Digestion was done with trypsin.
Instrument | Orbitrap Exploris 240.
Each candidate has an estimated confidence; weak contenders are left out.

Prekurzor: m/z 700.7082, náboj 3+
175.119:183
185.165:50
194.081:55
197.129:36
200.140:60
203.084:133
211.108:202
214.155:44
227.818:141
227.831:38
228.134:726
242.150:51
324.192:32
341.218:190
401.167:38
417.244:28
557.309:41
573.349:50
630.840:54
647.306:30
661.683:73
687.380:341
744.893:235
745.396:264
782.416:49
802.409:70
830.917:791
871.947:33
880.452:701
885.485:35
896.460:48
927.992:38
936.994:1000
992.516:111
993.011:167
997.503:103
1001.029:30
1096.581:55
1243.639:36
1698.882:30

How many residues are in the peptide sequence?
Its length is 18 residues.

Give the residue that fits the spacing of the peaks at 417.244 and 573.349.
The distance between the peaks is 156.105, which fits the residue mass of arginine (R), 156.101.

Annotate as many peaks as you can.
y1 175.119 | a2 200.140 | b2-NH3 211.108 | QL-CO internal 214.155 | b2 228.134 | QL internal 242.150 | b3-NH3 324.192 | b3 341.218 | GDDL internal 401.167 | y3 417.244 | y9(2+) 557.309 | y4 573.349 | y10(2+) 630.840 | y11(2+) 687.380 | y12(2+) 744.893 | y12(2+) 13C 745.396 | y6-NH3 782.416 | y13(2+) 802.409 | y14(2+) 830.917 | y15(2+) 880.452 | y7-NH3 896.460 | y16-H2O(2+) 927.992 | y16(2+) 936.994 | y17-NH3(2+) 992.516 | y17-NH3(2+) 13C 993.011 | y8-NH3 997.503 | y17(2+) 1001.029 | y9-NH3 1096.581 | y10-NH3 1243.639

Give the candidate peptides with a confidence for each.
VQLVGDDLFVTNPERLER
Conf.: confident
Close rivals: none